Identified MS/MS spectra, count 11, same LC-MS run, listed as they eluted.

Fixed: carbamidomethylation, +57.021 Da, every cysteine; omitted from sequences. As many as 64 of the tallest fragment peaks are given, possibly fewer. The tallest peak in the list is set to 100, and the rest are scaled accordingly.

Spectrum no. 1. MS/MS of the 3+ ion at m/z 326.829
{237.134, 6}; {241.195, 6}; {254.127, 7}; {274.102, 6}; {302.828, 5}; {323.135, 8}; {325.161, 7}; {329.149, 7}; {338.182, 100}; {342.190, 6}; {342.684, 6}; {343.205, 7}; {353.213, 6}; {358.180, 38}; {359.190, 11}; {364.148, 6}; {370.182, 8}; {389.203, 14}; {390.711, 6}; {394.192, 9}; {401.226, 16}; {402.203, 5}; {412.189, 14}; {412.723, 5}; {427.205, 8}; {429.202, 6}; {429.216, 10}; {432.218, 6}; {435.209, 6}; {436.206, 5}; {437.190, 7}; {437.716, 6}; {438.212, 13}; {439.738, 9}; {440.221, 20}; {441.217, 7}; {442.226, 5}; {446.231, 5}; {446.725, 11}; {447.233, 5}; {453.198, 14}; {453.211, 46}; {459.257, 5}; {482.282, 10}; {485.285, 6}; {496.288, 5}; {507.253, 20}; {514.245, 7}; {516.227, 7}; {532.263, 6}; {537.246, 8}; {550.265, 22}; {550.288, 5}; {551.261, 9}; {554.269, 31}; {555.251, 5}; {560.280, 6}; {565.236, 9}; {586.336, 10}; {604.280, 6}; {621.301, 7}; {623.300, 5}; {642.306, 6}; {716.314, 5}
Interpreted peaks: y2 +YR = 338.182; y3 +D = 453.211; y4 +P = 550.265; y5 +A = 621.301; y6++ +R = 389.203; y7++ +N = 446.231; b3 +SNR = 358.180; b4 +A = 429.216; y5-NH3 = 604.280; y7-NH3++ = 437.716; b4-NH3 = 412.189; b6-H2O = 623.300; a4 = 401.226; int. NRA = 342.190
Hits:
1. SNRAPDYR (prob. 0.99)
Elemental formula: C40H63N15O14
Taxon: Candidatus Lokiarchaeum

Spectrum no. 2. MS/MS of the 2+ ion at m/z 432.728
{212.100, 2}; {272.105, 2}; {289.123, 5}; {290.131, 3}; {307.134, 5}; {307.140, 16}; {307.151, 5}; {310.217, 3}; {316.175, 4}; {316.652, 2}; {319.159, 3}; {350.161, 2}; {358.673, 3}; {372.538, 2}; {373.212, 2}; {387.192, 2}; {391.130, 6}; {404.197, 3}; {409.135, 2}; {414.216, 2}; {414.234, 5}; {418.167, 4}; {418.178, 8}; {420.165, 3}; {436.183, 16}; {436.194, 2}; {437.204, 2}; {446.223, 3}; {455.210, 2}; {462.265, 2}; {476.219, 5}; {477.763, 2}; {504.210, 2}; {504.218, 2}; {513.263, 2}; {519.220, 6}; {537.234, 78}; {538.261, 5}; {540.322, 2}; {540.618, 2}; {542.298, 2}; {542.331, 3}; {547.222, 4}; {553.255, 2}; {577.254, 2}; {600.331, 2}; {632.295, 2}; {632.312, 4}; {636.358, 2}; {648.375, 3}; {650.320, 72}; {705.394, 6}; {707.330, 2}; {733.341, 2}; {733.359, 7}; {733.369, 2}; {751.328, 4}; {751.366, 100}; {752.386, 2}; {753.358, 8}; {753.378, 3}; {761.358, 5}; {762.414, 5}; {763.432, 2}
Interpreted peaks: y2 +CK = 307.140; y3 +E = 436.183; y4 +T = 537.234; y5 +I = 650.320; y6 +T = 751.366; y3-H2O = 418.178; y4-H2O = 519.220; y5-H2O = 632.312; y5-H2O++ = 316.652; y6-H2O = 733.359; b3-H2O = 310.217; int. TEC = 391.130; int. ITEC = 504.210
Hits:
1. ITITECK (prob. 0.99)
Elemental formula: C36H65N9O13S
Taxon: Candidatus Lokiarchaeum

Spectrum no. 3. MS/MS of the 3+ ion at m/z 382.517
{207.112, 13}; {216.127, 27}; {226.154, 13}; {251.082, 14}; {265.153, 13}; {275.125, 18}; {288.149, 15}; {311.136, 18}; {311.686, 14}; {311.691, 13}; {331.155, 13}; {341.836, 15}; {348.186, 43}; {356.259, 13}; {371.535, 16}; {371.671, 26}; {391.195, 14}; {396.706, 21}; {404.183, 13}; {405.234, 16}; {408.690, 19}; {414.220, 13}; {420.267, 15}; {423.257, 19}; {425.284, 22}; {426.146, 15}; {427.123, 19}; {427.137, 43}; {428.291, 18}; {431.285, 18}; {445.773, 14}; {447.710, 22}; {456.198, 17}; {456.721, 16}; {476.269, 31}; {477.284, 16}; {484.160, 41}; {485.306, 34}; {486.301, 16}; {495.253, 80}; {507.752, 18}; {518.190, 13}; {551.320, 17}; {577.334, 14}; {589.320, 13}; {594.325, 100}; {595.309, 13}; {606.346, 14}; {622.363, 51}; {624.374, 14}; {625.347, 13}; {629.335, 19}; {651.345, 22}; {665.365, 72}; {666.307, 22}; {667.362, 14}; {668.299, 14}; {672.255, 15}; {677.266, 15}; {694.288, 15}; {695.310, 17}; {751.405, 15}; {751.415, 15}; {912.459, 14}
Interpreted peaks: y5 = 485.306; y6 +H = 622.363; y6++ = 311.686; y7 +E = 751.405; y8-NH3++ = 447.710; a2 = 207.112
Hits:
1. SFCEHGPLAK (prob. 0.90)
Elemental formula: C50H76N14O15S
Taxon: Candidatus Lokiarchaeum

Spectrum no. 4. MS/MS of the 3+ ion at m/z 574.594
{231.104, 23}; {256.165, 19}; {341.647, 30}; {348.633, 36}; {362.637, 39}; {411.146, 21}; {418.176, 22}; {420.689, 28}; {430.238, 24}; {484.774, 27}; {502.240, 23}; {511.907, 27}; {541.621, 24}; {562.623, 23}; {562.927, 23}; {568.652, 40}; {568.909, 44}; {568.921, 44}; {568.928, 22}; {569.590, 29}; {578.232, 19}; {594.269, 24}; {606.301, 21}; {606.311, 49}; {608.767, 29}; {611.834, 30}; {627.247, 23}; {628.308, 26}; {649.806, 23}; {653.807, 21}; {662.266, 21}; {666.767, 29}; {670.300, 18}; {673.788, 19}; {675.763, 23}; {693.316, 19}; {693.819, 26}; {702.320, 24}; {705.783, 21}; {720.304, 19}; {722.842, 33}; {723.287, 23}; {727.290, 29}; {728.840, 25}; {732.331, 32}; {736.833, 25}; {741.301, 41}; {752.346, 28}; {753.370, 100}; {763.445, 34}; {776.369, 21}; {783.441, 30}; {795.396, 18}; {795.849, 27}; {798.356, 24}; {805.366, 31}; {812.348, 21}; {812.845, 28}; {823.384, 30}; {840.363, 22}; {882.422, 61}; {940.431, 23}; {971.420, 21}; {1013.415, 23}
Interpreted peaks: y6 = 606.311; y7 +F = 753.370; y8 +E = 882.422; b5 = 627.247; b6 +N = 741.301; b7 +V = 840.363; b7++ = 420.689; b10++ +EFA = 594.269; y4-H2O = 430.238; y14-H2O++ = 795.849; b6-H2O = 723.287; b6-NH3++ = 362.637; precursor-NH3+++ = 568.921
Hits:
1. ISHCENVEFASDVSK (prob. 0.90)
Elemental formula: C72H112N20O27S
Taxon: Candidatus Lokiarchaeum

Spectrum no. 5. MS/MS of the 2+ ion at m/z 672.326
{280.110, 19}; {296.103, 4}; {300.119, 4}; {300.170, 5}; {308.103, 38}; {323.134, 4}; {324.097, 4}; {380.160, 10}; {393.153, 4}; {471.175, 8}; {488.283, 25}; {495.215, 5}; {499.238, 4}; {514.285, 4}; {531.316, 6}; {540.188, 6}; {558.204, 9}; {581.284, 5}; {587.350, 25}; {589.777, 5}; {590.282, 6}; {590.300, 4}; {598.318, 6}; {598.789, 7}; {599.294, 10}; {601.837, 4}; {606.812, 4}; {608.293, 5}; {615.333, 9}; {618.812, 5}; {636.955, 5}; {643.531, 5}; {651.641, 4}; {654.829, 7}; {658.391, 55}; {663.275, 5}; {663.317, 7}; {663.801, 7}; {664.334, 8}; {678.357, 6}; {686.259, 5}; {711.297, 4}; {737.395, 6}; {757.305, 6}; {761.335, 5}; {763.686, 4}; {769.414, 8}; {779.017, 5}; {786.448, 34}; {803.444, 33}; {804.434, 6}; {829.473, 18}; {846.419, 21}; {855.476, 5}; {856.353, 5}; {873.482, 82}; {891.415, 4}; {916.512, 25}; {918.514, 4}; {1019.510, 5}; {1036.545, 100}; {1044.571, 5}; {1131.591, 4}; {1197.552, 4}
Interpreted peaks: y4 = 488.283; y5 +V = 587.350; y6 +A = 658.391; y7 +Q = 786.448; y8 +S = 873.482; y9 +Y = 1036.545; y10++ +C = 598.789; b2 +FC = 308.103; b3 +Y = 471.175; b4 +S = 558.204; b5 +Q = 686.259; b6 +A = 757.305; b7 +V = 856.353; b10 +NNI = 1197.552; y7-NH3 = 769.414; y8-H2O = 855.476; y9-NH3 = 1019.510; y10-H2O++ = 589.777; y10-NH3++ = 590.282; b4-H2O = 540.188; a2 = 280.110; precursor-H2O++ = 663.317; precursor-NH3++ = 663.801; y10++ M+1 = 599.294
Hits:
1. FCYSQAVNNIK (prob. 0.99)
Elemental formula: C59H90N16O18S
Taxon: Candidatus Lokiarchaeum

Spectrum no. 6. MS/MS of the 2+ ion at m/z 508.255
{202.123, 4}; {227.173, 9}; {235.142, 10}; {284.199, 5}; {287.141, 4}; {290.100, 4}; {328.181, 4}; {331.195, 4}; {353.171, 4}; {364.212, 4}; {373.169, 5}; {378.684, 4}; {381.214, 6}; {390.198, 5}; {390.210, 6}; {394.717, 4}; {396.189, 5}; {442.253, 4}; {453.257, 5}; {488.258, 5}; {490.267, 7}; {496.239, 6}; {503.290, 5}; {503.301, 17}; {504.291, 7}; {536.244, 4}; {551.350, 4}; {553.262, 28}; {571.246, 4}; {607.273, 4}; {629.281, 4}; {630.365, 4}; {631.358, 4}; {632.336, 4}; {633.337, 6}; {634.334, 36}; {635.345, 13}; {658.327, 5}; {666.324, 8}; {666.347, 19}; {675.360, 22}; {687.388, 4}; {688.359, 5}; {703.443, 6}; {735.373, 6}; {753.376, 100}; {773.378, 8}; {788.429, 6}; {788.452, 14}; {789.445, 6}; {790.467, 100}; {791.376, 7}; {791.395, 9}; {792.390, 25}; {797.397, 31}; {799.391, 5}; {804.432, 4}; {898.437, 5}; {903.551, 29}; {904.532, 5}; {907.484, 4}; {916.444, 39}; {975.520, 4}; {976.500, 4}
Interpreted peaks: y3 +QSR = 390.210; y4 +I = 503.290; y5 +M = 634.334; y6 +Y = 797.397; y6-H2O++ = 390.198
Hits:
1. AFYMIQSR (prob. 0.90)
Elemental formula: C46H70N12O12S
Taxon: Candidatus Lokiarchaeum

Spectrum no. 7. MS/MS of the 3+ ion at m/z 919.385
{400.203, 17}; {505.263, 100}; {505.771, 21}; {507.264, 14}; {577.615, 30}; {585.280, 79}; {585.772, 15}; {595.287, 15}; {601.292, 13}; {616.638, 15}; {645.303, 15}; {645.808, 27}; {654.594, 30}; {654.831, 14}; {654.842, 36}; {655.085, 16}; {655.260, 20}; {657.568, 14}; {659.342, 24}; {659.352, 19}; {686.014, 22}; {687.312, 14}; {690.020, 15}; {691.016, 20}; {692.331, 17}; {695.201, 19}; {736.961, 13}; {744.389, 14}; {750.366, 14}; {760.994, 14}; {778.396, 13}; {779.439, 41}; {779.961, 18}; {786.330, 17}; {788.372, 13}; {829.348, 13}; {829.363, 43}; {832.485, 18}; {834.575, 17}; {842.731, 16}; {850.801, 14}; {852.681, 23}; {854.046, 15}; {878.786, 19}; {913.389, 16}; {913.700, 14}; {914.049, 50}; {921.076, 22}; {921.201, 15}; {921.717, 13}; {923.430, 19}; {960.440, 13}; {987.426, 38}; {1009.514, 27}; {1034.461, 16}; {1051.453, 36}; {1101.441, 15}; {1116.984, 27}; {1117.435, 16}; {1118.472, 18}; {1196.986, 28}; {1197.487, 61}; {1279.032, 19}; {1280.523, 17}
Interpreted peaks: y9 = 1009.514; y9++ = 505.263; y10++ +C = 585.280; y12++ +DV = 692.331; y14++ +CN = 829.363; y17++ +CGV = 987.426; y18++ +Q = 1051.453; y19++ +M = 1116.984; y20++ +C = 1196.986; y21+++ +Y = 852.681; b5 = 655.260; precursor-H2O+++ = 913.389; y20++ M+1 = 1197.487
Hits:
1. LSYCMQCGVCNDVCPISQQHGSR (prob. 0.90)
Elemental formula: C109H174N36O38S5
Taxon: Candidatus Lokiarchaeum

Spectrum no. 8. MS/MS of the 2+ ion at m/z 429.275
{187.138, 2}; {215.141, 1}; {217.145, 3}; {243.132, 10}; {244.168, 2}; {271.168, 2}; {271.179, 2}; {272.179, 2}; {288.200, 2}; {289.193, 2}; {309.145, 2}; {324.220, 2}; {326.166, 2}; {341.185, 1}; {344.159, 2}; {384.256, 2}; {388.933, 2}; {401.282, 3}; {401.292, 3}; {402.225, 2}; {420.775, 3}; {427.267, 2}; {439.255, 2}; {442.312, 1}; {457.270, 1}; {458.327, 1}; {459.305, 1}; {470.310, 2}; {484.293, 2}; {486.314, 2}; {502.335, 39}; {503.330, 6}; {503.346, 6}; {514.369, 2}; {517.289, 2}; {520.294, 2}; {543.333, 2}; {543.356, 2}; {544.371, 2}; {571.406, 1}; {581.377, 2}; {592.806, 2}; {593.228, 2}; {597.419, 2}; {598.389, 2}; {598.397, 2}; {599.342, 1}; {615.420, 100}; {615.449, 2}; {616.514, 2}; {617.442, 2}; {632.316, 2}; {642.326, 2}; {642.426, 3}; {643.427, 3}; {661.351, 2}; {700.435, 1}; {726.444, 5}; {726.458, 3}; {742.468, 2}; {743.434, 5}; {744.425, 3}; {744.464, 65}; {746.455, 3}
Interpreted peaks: y2 +IR = 288.200; y3 +I = 401.282; y4 +T = 502.335; y5 +I = 615.420; y6 +E = 744.464; b2 +IE = 243.132; b4 +IT = 457.270; y2-NH3 = 271.179; y3-NH3 = 384.256; y5-H2O = 597.419; y5-NH3 = 598.389; y6-H2O = 726.458; b4-H2O = 439.255; a2 = 215.141
Hits:
1. IEITIIR (prob. 0.95)
Elemental formula: C39H72N10O11
Taxon: Candidatus Lokiarchaeum

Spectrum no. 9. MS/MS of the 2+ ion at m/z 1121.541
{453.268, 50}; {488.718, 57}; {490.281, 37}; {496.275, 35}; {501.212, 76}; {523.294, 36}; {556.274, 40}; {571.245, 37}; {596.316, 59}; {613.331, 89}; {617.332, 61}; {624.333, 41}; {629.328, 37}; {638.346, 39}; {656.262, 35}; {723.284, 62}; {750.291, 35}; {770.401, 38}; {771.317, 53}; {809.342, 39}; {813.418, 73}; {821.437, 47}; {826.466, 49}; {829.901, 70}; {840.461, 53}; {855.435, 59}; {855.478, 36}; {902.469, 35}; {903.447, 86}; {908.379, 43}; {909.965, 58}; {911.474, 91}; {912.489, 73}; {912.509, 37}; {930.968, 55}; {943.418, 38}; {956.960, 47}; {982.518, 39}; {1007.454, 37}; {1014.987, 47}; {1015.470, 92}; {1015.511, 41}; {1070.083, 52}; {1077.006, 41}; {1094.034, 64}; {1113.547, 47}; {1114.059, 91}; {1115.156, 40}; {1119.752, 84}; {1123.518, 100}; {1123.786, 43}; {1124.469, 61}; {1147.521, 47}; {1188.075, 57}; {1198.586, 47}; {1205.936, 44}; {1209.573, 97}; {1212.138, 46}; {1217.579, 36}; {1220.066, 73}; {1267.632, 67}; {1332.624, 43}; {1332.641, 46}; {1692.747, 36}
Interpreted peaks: y5 = 638.346; y7 +TY = 902.469; y18++ = 1014.987; b9 = 911.474; b10 +A = 982.518
Hits:
1. VNPLDMIAGANEDTYYQVTK (prob. 0.90)
Elemental formula: C98H152N24O34S
Taxon: Candidatus Lokiarchaeum

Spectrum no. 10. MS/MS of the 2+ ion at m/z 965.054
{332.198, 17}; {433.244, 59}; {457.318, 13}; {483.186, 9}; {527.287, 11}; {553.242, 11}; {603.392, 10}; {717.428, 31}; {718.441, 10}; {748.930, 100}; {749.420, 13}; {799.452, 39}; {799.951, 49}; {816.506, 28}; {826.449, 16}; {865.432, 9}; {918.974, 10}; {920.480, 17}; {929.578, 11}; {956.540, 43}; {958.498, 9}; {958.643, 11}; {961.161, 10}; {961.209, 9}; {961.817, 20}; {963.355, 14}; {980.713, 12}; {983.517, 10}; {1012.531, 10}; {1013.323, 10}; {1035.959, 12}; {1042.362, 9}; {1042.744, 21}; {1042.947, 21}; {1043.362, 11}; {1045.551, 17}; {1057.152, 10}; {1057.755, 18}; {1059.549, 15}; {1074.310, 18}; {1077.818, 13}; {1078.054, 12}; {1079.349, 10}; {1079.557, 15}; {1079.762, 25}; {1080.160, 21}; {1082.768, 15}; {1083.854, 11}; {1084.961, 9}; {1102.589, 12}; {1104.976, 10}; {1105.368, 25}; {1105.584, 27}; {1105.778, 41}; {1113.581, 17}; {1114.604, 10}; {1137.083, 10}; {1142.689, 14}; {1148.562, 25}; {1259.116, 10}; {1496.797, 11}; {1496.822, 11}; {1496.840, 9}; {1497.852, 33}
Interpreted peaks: y5 = 603.392; y6 +N = 717.428; y7 +V = 816.506; y8 +I = 929.578; y10 +NV = 1142.689; y13 +PEQ = 1496.840; y13++ = 748.930; y14++ +T = 799.452; b3 +FLA = 332.198; b4 +T = 433.244; b10 = 1113.581; y15-NH3++ = 826.449; precursor-NH3++ = 956.540; y14++ M+1 = 799.951
Hits:
1. FLATPEQNVIVNFPVIK (prob. 0.90)
Elemental formula: C92H145N21O24
Taxon: Candidatus Lokiarchaeum

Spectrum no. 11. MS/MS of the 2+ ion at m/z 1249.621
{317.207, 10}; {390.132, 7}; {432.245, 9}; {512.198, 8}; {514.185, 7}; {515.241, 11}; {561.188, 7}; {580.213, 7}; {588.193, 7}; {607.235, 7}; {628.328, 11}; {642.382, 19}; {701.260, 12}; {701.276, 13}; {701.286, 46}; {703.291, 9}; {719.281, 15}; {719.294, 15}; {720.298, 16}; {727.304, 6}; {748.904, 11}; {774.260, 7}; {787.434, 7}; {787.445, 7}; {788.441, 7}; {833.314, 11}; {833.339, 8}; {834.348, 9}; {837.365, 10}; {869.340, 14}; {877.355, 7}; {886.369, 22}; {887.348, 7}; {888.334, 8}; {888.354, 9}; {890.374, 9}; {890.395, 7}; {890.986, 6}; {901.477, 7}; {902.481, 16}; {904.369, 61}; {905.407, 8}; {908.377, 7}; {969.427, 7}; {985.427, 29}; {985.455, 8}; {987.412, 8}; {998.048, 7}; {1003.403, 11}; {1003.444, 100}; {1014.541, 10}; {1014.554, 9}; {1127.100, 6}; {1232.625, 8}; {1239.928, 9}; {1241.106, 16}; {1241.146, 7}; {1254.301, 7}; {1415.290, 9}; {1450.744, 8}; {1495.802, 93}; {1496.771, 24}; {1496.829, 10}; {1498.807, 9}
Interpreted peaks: y4 = 432.245; y6 +PI = 642.382; y9 +DGS = 901.477; y10 +I = 1014.541; y15 = 1495.802; b6 = 719.294; b7 +N = 833.339; b8 +A = 904.369; b9 +V = 1003.444; b5-H2O = 588.193; b6-H2O = 701.286; b8-H2O = 886.369; b8-NH3 = 887.348; b9-H2O = 985.427; precursor-NH3++ = 1241.106; int. MEE = 390.132
Hits:
1. DMEETINAVPADVVIDGSPIDLGK (prob. 0.90)
Elemental formula: C107H176N26O40S
Taxon: Candidatus Lokiarchaeum

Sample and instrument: The sample comes from Candidatus Lokiarchaeum ossiferum. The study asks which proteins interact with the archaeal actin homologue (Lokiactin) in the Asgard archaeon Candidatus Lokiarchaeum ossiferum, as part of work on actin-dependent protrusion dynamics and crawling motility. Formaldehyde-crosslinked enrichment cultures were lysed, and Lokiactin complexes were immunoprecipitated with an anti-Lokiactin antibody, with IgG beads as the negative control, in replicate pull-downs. Protease: trypsin. Measurements were performed with timsTOF HT as the instrument.